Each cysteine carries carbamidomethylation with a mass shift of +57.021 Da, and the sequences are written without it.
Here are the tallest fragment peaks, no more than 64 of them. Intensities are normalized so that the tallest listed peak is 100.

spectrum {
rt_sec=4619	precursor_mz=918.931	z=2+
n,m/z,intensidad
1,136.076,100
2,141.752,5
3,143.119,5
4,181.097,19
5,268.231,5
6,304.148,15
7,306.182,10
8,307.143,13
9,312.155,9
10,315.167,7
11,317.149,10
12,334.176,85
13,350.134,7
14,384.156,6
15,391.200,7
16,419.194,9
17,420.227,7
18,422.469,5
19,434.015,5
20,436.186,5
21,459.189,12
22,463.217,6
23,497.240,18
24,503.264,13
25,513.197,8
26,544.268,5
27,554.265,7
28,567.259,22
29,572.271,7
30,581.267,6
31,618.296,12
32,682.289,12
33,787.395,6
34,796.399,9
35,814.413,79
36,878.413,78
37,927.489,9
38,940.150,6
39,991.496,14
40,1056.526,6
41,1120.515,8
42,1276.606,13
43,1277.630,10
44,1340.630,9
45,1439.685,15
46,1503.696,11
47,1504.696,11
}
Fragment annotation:
307.143  y2 +CK
420.227  y3 +L
567.259  y4 +M(ox)
682.289  y5 +D
878.413  y7 +PV
991.496  y8 +I
1340.630  y11 +GYE
1503.696  y12 +Y
334.176  b2 +YK(ac)
497.240  b3 +Y
554.265  b4 +G
503.264  y4-CH4SO
618.296  y5-CH4SO
814.413  y7-CH4SO
1439.685  y12-CH4SO
317.149  b2-NH3
306.182  a2
312.155  internal-PVD
350.134  internal-GYE
384.156  internal-YGY
391.200  internal-K(ac)YG
459.189  internal-PVDM(ox)
463.217  internal-GYEI
513.197  internal-YGYE
572.271  internal-PVDM(ox)L
136.076  imm(Y)
143.119  imm(K(ac))
1504.696  y12 isotope
Plausible peptides:
1) YK(ac)YGYEIPVDM(ox)LCK, probability 98%
Modified residues: acetylation on K2 and oxidation on M11; Monoisotopic mass: 1835.8474 Da; Backbone bonds with an ion: 9 of 13; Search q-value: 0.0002; Protein: Proteasome subunit alpha type-6 (Psma6, Q9QUM9); Measured neutral mass: 1835.847 Da; Residues the ladder does not order: Y1-K2, Y5-E6, P8-V9, C13-K14

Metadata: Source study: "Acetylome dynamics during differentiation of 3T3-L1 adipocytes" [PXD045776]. The biological source of the sample is Mus musculus. The study follows how protein lysine acetylation changes during differentiation of mouse 3T3-L1 preadipocytes into mature adipocytes. Cells were sampled at the start of differentiation (day 0), an intermediate stage (day 5) and a terminal stage (day 10) in triplicate, and acetylated peptides were enriched and quantified label-free. Sample conditions: strain: 3T3-L1; material: differentiating adipocyte cells; extract: acetyl-lysine peptide immunoaffinity enrichment. The sample was digested using trypsin. The mass spectrometer was Q Exactive HF.